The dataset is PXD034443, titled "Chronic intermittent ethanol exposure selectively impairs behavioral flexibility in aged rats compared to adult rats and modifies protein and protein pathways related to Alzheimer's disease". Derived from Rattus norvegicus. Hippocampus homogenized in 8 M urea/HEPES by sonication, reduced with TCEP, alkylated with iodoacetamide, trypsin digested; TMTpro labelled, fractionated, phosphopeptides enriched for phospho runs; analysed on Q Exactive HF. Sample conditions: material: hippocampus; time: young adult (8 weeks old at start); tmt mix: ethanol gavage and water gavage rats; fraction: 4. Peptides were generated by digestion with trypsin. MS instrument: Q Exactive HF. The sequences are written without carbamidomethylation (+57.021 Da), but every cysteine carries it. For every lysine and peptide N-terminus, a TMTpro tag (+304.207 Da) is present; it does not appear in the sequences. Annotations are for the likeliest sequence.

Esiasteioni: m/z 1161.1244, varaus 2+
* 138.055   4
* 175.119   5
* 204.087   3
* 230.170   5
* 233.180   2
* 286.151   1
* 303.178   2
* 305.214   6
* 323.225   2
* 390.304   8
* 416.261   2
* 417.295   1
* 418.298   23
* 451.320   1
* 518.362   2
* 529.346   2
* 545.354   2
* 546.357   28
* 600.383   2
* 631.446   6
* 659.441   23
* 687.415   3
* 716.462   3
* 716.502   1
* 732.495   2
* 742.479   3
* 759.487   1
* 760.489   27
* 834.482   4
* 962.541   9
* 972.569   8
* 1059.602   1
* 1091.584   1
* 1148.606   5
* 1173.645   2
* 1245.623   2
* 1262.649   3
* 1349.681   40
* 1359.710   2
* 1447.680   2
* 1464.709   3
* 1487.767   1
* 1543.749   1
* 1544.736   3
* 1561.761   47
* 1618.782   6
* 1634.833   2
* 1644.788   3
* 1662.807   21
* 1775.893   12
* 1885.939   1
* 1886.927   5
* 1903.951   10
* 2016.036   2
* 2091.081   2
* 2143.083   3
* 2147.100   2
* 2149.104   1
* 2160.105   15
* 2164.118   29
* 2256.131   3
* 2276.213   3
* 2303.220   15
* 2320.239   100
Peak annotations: 175.12 (y1 +R), 303.18 (y2 +Q), 416.26 (y3 +I), 529.35 (y4 +L), 600.38 (y5 +A), 687.42 (y6 +S), 834.48 (y7 +F), 962.54 (y8 +Q), 1091.58 (y9 +E), 1148.61 (y10 +G), 1262.65 (y11 +N), 1349.68 (y12 +S), 1464.71 (y13 +D), 1561.76 (y14 +P), 1662.81 (y15 +T), 1775.89 (y16 +I), 1903.95 (y17 +Q), 418.30 (b1 +L), 546.36 (b2 +Q), 659.44 (b3 +I), 760.49 (b4 +T), 972.57 (b6 +PD), 1059.60 (b7 +S), 1173.65 (b8 +N), 1359.71 (b10 +GE), 1487.77 (b11 +Q), 1634.83 (b12 +F), 286.15 (y2-17), 1245.62 (y11-17), 1447.68 (y13-17), 1543.75 (y14-18), 1544.74 (y14-17), 1644.79 (y15-18), 1885.94 (y17-18), 1886.93 (y17-17), 742.48 (b4-18), 390.30 (a1), 518.36 (a2), 631.45 (a3), 732.50 (a4), 305.21 (intact tag)
Best hit: LQITPDSNGEQFSALIQR
Posterior probability: 0.99
Elemental formula: C95[13C]7H166N26[15N]2O33; Calculated monoisotopic mass: 2320.2348 Da; Bonds covered: 17 of 17; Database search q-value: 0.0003; Measured neutral mass: 2320.234 Da; Order not fixed by the main ion series: none